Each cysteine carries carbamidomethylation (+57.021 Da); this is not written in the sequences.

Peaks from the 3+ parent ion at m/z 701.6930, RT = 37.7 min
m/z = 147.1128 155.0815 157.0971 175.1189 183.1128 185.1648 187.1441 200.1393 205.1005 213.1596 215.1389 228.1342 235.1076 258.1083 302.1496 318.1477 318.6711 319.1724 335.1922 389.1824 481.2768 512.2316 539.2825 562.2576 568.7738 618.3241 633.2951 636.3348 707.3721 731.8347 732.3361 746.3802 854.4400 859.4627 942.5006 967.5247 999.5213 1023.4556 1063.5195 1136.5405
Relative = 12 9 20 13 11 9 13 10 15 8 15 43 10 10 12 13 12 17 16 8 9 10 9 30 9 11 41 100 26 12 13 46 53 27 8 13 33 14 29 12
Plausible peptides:
1. LTNKECYNLIFAPGFSTK - 0.99
Mods: only the fixed ones
Monoisotopic mass: 2102.0507 Da
Precursor error: +3.1 ppm
Matched intensity: 53%
Protein's organism: Aliivibrio salmonicida
Neutral mass: 2102.057 Da
Order not fixed by the main ion series: L1-T2, N3-N8, G14-F15, S16-T17
Peak assignments: {"147.11": "y1", "155.08": "int. PG", "187.14": "a2", "200.14": "int. NL-CO", "215.14": "b2", "228.13": "int. NL", "235.11": "int. FS", "302.15": "int. PGF", "318.67": "y6²⁺", "335.19": "y3", "389.18": "int. PGFS", "512.23": "b8²⁺", "539.28": "y5", "568.77": "b9²⁺", "618.32": "y6-H2O", "636.33": "y6", "707.37": "y7", "854.44": "y8", "967.52": "y9", "1023.46": "b8", "1136.54": "b9"}

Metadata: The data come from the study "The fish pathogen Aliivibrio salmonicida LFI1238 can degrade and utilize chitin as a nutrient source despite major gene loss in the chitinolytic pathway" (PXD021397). Species sampled: Aliivibrio salmonicida LFI1238. Experimental condition: strain: LFI1238; medium: minimal medium with 1% beta-chitin as sole carbon source; time: mid-exponential phase. Protease used: trypsin. Fragmentation: HCD; instrument: Q Exactive.